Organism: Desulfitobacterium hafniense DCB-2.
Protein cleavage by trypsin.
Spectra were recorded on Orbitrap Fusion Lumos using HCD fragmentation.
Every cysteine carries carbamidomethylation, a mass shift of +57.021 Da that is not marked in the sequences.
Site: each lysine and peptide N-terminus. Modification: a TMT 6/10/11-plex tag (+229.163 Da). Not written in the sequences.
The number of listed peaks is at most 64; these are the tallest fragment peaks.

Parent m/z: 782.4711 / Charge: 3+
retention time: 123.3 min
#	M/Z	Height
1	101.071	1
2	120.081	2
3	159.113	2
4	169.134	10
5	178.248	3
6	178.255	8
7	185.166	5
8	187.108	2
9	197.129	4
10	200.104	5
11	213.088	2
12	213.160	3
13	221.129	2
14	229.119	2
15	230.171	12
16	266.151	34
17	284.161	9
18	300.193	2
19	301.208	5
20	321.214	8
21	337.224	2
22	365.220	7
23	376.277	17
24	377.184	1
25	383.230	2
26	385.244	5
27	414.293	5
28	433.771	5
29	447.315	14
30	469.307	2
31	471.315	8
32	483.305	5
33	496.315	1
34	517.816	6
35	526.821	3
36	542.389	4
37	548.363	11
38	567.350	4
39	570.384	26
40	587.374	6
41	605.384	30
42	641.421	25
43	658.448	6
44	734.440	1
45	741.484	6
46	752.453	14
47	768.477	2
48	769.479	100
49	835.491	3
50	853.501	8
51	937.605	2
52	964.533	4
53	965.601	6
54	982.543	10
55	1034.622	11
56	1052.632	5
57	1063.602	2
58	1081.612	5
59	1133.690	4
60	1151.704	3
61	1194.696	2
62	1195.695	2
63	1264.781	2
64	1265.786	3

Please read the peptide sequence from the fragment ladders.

Converting the precursor at m/z 782.4711 (3+) to neutral mass gives 2344.391 Da.

We read the y series from the C-terminus, starting from water plus a proton (19.018):
y1 376.277: +357.259 = K(+229.16)
y2 447.315: +71.038 = A
y3 548.363: +101.048 = T
y4 605.384: +57.021 = G
y5 752.453: +147.069 = F
y6 853.501: +101.048 = T
y7 982.543: +129.042 = E
y8 1081.612: +99.069 = V
y9 1194.696: +113.084 = L/I
Step from the last y ion to MH+: 1150.70 = a stretch that the mass alone does not identify

The b series is read from the N-terminus and starts from a proton (1.007):
b1 301.208: +300.201 = A with the terminal +229.16
b2 414.293: +113.085 = L/I
b3 471.315: +57.022 = G
b4 570.384: +99.069 = V
b5 641.421: +71.037 = A
b6 769.479: +128.058 = Q
b8 965.601: +196.122 = a gap that may be P + V (this step gives no order)
b9 1052.632: +87.031 = S
b10 1151.704: +99.072 = V
b11 1264.781: +113.077 = L/I

The steps fix ALGVAQ[196.122 Da]SVLVETFGTAK, where a mass stands for residues that they leave open. Each L may be isoleucine.

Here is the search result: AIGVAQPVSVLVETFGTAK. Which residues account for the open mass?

- PV: calculated 196.121, observed 196.122
Total: 2344.377 Da calculated, 2344.391 Da from the precursor.

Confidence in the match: 99%
Ion assignments:
mz,ion
376.28,y1 +K
447.32,y2 +A
548.36,y3 +T
605.38,y4 +G
752.45,y5 +F
853.50,y6 +T
982.54,y7 +E
1081.61,y8 +V
1194.70,y9 +L
301.21,b1 +A
414.29,b2 +I
471.32,b3 +G
570.38,b4 +V
641.42,b5 +A
769.48,b6 +Q
965.60,b8 +PV
1052.63,b9 +S
1151.70,b10 +V
1264.78,b11 +L
587.37,y4-H2O
734.44,y5-H2O
835.49,y6-H2O
964.53,y7-H2O
1063.60,y8-H2O
1034.62,b9-H2O
1133.69,b10-H2O
542.39,a4
741.48,a6
937.61,a8
159.11,VS-CO internal
169.13,PV-CO internal
185.17,VL-CO internal
187.11,VS internal
197.13,PV internal
200.10,AQ internal
213.16,VL internal
229.12,VE internal
266.15,PVS-H2O internal
284.16,PVS internal
300.19,SVL internal
377.18,FGTA internal
383.23,PVSV internal
496.32,PVSVL internal
101.07,imm Q
120.08,imm F
230.17,tag ion
1195.70,y9 isotope
1265.79,b11 isotope